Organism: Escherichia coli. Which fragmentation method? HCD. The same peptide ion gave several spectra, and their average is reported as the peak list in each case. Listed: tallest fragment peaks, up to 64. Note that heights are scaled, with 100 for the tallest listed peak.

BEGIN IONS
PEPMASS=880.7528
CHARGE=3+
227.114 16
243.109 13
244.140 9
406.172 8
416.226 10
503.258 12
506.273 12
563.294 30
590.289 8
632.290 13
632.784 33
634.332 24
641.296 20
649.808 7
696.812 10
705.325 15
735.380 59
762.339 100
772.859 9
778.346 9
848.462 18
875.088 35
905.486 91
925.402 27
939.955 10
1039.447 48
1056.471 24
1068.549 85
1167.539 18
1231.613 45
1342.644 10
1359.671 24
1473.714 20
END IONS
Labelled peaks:
506.273	y_4
563.294	y_5
634.332	y_6
735.380	y_7
848.462	y_8
905.486	y_9
1068.549	y_10
1231.613	y_11
1359.671	y_12
1473.714	y_13
939.955	y_16^2
244.140	b_2
416.226	b_4
503.258	b_5
590.289	b_6
762.339	b_8
925.402	b_9
1039.447	b_10
1167.539	b_11
641.296	b_12^2
705.325	b_13^2
1342.644	y_12-NH3
227.114	b_2-NH3
632.290	b_12-H2O^2
632.784	b_12-NH3^2
696.812	b_13-NH3^2
778.346	b_14-NH3^2
243.109	int NQ
406.172	int NQY
Putative IDs: {"SRTASSGDYNKNQYYGITAGPAYR": "secure"}
Monoisotopic mass: 2639.2364 Da; Bonds covered: 17 of 23; Order not shown by the fragments: S1-R2, T3-A4, G7-D8, P21-R24